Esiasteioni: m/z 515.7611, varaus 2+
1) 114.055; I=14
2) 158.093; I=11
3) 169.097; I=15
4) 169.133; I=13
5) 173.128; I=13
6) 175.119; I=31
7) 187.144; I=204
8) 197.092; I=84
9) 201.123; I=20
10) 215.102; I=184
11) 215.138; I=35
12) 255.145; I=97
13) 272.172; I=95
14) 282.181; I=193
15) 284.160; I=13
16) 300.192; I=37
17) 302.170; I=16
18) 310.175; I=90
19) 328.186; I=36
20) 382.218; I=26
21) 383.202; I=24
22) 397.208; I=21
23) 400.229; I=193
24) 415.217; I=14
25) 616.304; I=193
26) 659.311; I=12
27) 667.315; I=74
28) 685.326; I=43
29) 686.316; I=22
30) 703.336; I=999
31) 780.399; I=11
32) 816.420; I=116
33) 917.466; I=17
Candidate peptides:
- DVLQSESPR	75%
- DVLSQESPR	20%
The order of two neighbouring residues is in doubt.
Precursor neutral mass: 1029.508 Da
Ions assigned, assuming the first:
1) 114.055; I=14 ?
2) 158.093; I=11 y1-NH3
3) 169.097; I=15 ?
4) 169.133; I=13 ?
5) 173.128; I=13 ?
6) 175.119; I=31 y1
7) 187.144; I=204 ?
8) 197.092; I=84 b2-H2O
9) 201.123; I=20 ?
10) 215.102; I=184 b2
11) 215.138; I=35 ?
12) 255.145; I=97 y2-NH3
13) 272.172; I=95 y2
14) 282.181; I=193 ?
15) 284.160; I=13 ?
16) 300.192; I=37 a3
17) 302.170; I=16 ?
18) 310.175; I=90 b3-H2O
19) 328.186; I=36 b3
20) 382.218; I=26 ?
21) 383.202; I=24 ?
22) 397.208; I=21 ?
23) 400.229; I=193 ?
24) 415.217; I=14 ?
25) 616.304; I=193 ?
26) 659.311; I=12 ?
27) 667.315; I=74 ?
28) 685.326; I=43 y6-H2O
29) 686.316; I=22 y6-NH3
30) 703.336; I=999 y6
31) 780.399; I=11 ?
32) 816.420; I=116 y7
33) 917.466; I=17 ?

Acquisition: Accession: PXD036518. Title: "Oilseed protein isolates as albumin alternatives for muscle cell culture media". The digest was prepared with trypsin. Instrument = Orbitrap Exploris 480; fragmentation = HCD.